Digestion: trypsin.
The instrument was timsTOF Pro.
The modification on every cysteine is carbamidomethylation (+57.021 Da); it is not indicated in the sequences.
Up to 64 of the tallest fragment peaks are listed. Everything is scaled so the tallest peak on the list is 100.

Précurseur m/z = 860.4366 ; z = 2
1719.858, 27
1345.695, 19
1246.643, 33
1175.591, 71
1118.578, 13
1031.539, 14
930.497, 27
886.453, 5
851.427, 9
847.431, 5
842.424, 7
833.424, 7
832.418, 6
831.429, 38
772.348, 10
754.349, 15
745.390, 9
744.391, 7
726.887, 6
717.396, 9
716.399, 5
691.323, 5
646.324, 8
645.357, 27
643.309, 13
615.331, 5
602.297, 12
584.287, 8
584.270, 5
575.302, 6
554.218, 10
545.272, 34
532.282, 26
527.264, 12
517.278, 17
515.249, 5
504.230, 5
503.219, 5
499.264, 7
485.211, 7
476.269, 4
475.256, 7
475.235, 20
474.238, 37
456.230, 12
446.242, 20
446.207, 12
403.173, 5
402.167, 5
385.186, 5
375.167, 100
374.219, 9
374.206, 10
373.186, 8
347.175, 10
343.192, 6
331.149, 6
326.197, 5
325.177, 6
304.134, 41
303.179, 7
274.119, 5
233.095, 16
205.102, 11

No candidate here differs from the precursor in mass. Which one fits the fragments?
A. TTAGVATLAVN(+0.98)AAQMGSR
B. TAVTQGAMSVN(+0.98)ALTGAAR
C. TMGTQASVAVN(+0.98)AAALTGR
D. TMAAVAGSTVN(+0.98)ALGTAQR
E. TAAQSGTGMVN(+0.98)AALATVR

TMAAVAGSTVN(+0.98)ALGTAQR, labeled D. b and y ions matched to peaks: 1 for A, 2 for B, 2 for C, 20 for D and 0 for E.

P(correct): 98%
Identified fragments:
ion	m/z
a2+	205.102
b2+	233.095
internal-MAA	274.119
y2+	303.179
b3+	304.134
a4+	347.175
internal-MAAV	373.186
y3+	374.219
b4+	375.167
a5+	446.242
b5-H2O+	456.230
b5+	474.238
y4+	475.256
y5-NH3+	515.249
a6+	517.278
b6-H2O+	527.264
y5+	532.282
b6+	545.272
b7-H2O+	584.287
b7+	602.297
y6+	645.357
y7+	716.399
y16++	744.391
y8+	831.429
precursor-H2O++	851.427
y9+	930.497
y10+	1031.539
y11+	1118.578
y12+	1175.591
y13+	1246.643
y14+	1345.695
precursor+	1719.858